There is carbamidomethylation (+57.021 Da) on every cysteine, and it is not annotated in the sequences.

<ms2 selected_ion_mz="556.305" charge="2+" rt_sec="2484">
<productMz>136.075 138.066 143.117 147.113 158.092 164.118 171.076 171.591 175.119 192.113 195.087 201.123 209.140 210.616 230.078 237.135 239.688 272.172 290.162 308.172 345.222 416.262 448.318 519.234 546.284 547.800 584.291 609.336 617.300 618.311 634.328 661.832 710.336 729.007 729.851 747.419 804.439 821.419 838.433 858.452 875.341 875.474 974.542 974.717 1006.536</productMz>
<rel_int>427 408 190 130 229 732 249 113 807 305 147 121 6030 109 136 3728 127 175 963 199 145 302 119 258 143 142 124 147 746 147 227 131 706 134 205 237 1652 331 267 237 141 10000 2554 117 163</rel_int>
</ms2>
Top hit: HVLYLHSSR
Confidence in the match: 85%
Modifications: none
Formula: C50H78N16O13
Intensity explained: 70%
Organism: Mus musculus
Residues whose order the peaks leave open: L3-S8
Annotation: y7 = 875.474, a2 = 209.140, b2 = 237.135, y8 = 974.542, y1 = 175.119, immonium Y = 136.075, y7-NH3 = 858.452, y1-NH3 = 158.092, precursor-NH3++ = 547.800

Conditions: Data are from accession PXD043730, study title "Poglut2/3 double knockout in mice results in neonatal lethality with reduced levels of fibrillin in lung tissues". Sample: Mus musculus. Proteins were proteolysed with trypsin. Instrument: Q Exactive (fragmentation by HCD).